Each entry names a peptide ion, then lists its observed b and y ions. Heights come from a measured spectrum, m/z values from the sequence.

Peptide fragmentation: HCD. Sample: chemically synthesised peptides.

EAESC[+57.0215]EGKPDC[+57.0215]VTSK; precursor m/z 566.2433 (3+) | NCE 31
147.11:6 (y1)
201.09:11 (b2)
234.14:8 (y2)
335.19:10 (y3)
403.69:25 (y7(2+))
467.74:7 (y8(2+))
496.25:31 (y9(2+))
560.77:34 (y10(2+))
594.29:10 (y5)
640.78:60 (y11(2+))
684.30:100 (y12(2+))
709.32:5 (y6)
748.82:45 (y13(2+))
784.34:10 (y14(2+))
806.37:65 (y7)
991.49:6 (y9)

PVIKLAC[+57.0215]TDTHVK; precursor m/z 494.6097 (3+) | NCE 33
147.11:100 (y1)
197.13:52 (b2)
246.18:27 (y2)
383.24:11 (y3)
484.29:19 (y4)
586.81:37 (y10(2+))
599.31:24 (y5)
618.82:15 (b11(2+))
643.35:69 (y11(2+))
692.88:18 (y12(2+))
700.36:25 (y6)
860.39:25 (y7)
931.43:30 (y8)
1044.51:25 (y9)

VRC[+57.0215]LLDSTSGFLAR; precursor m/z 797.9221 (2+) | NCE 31
175.12:29 (y1)
246.16:3 (y2)
256.18:11 (b2)
359.24:2 (y3)
416.21:4 (b3)
506.31:2 (y4)
529.29:3 (b4)
545.27:1 (b10(2+))
563.33:4 (y5)
618.81:3 (b11(2+))
642.38:7 (b5)
650.36:6 (y6)
670.34:1 (y12(2+))
675.35:2 (b12(2+))
748.39:4 (y13(2+))
751.41:5 (y7)
757.40:91 (b6)
838.44:100 (y8)
844.43:2 (b7)
945.48:2 (b8)
953.47:23 (y9)
1032.51:2 (b9)
1066.55:15 (y10)
1089.54:11 (b10)
1179.64:9 (y11)
1236.60:11 (b11)
1339.67:16 (y12)
1349.69:6 (b12)
1420.73:11 (b13)

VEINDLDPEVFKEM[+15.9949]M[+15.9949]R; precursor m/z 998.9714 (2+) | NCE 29
175.12:7 (y1)
229.12:73 (b2)
322.15:3 (y2)
342.20:17 (b3)
456.25:12 (b4)
469.19:9 (y3)
571.27:67 (b5)
598.23:12 (y4)
599.78:42 (y9(2+))
657.30:6 (y10(2+))
684.36:8 (b6)
713.84:9 (y11(2+))
726.33:11 (y5)
764.88:3 (b13(2+))
771.35:7 (y12(2+))
799.38:40 (b7)
828.37:13 (y13(2+))
873.40:22 (y6)
884.92:21 (y14(2+))
896.44:2 (b8)
949.44:7 (y15(2+))
972.46:12 (y7)
1025.48:6 (b9)
1101.51:3 (y8)
1124.55:6 (b10)
1198.56:100 (y9)
1271.62:1 (b11)
1313.59:24 (y10)
1426.67:9 (y11)
1528.75:5 (b13)
1541.70:4 (y12)
1655.74:5 (y13)

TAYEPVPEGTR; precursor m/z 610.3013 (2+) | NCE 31
173.09:20 (b2)
175.12:8 (y1)
280.15:8 (y5(2+))
333.19:4 (y3)
336.16:20 (b3)
378.21:12 (y7(2+))
462.23:1 (y4)
465.20:9 (b4)
524.26:2 (y9(2+))
559.28:33 (y5)
658.35:5 (y6)
661.32:2 (b6)
755.40:100 (y7)
884.45:16 (y8)
1047.51:10 (y9)

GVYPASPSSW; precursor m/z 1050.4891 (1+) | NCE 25
205.10:1 (y1)
292.13:4 (y2)
320.16:3 (b3)
379.16:1 (y3)
417.21:3 (b4)
476.21:57 (y4)
488.25:2 (b5)
563.25:22 (y5)
575.28:24 (b6)
634.28:1 (y6)
672.34:2 (b7)
731.34:100 (y7)
759.37:4 (b8)
846.40:13 (b9)
894.40:37 (y8)

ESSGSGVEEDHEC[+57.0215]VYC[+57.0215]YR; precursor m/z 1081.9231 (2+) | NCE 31
175.12:28 (y1)
338.18:23 (y2)
498.21:43 (y3)
505.19:9 (b6)
604.26:8 (b7)
651.26:10 (y9(2+))
661.28:77 (y4)
715.78:14 (y10(2+))
760.34:25 (y5)
780.30:32 (y11(2+))
829.83:15 (y12(2+))
858.34:58 (y13(2+))
862.34:9 (b9)
901.86:32 (y14(2+))
920.38:78 (y6)
930.37:49 (y15(2+))
973.89:61 (y16(2+))
1049.42:77 (y7)
1114.43:22 (b11)
1186.48:100 (y8)
1243.47:10 (b12)
1301.50:57 (y9)
1430.55:51 (y10)
1502.57:13 (b14)
1559.59:68 (y11)
1658.66:15 (y12)
1715.68:19 (y13)